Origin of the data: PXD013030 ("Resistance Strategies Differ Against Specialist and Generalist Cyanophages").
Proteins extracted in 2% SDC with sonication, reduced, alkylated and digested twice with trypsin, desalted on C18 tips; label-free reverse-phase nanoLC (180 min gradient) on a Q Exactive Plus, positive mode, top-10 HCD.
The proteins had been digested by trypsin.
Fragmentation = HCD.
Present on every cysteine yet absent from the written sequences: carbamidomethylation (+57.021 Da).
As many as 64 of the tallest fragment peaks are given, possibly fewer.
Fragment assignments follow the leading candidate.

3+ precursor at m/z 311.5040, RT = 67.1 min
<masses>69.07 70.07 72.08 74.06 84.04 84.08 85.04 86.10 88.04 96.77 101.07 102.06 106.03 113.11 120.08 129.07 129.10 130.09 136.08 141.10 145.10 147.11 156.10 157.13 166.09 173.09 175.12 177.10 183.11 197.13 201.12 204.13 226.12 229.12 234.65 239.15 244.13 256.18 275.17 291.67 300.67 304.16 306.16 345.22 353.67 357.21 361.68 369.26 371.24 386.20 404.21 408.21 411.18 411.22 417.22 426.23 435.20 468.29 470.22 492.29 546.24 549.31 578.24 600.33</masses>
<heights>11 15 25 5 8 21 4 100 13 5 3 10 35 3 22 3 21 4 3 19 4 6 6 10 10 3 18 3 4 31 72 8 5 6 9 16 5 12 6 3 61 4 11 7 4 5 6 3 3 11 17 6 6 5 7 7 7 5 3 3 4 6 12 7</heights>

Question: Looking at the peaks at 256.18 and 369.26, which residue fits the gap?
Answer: The residue matching the gap of 113.08 is leucine or isoleucine (L/I), residue mass 113.08.

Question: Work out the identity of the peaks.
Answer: 175.12 = y1; 306.16 = y2; 435.20 = y3; 417.22 = y6^2+; 256.18 = b2; 369.26 = b3; 546.24 = y4-H2O; 408.21 = y6-H2O^2+; 239.15 = b2-NH3; 120.08 = b2-NH3^2+; 72.08 = imm V; 84.04 = imm E-H2O; 86.10 = imm L/I; 102.06 = imm E

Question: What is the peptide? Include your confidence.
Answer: VRIEEMR
ID confidence: 98%

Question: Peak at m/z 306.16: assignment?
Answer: m/z 306.16 = y2; the last 2 residues (MR), charge 1+.